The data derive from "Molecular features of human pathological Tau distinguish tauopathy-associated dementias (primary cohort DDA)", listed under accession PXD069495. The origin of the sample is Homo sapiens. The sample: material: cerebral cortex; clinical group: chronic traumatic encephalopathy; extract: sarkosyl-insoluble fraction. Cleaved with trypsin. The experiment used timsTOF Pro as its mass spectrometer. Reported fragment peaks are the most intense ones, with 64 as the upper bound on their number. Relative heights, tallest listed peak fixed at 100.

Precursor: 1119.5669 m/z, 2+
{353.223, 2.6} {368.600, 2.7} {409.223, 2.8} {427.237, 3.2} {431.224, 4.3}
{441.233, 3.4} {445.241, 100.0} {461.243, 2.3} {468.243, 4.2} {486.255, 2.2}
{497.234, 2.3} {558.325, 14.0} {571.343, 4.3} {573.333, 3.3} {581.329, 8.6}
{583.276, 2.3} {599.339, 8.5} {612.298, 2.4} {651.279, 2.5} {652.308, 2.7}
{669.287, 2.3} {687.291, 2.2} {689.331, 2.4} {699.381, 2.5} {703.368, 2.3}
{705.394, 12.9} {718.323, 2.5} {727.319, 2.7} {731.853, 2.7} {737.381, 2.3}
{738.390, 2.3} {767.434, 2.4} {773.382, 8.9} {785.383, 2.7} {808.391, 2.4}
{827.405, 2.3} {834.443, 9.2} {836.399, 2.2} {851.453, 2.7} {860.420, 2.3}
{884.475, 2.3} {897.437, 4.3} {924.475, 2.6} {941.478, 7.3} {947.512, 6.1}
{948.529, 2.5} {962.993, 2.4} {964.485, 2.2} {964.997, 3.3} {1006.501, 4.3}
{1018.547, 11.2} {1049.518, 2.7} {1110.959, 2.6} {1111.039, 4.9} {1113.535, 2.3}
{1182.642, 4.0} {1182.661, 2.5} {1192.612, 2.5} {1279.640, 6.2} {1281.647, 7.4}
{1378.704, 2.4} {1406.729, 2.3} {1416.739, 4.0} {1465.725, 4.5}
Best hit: LDSLGLC[Propionamide]SVSC[Propionamide]ALEFIPNSK (confidence 99%)
Calculated monoisotopic mass: 2237.1072 Da
Precursor mass error: +5.4 ppm
Share of listed intensity explained: 65%
Protein: Translational activator of cytochrome c oxidase 1 (TACO1, Q9BSH4)
Order not shown by the fragments: L1-G5, P17-K20
Peak identities: y4-18 at 427.237 | y4 at 445.241 | int(ALEF) at 461.243 | b5-18 at 468.243 | b5 at 486.255 | y5 at 558.325 | a6 at 571.343 | b6-18 at 581.329 | b6 at 599.339 | y6 at 705.394 | b7 at 773.382 | y7 at 834.443 | b8 at 860.420 | b9-18 at 941.478 | y8 at 947.512 | y9 at 1018.547 | parent-17^2 at 1111.039 | y10 at 1192.612 | y11 at 1279.640 | y12 at 1378.704 | y13 at 1465.725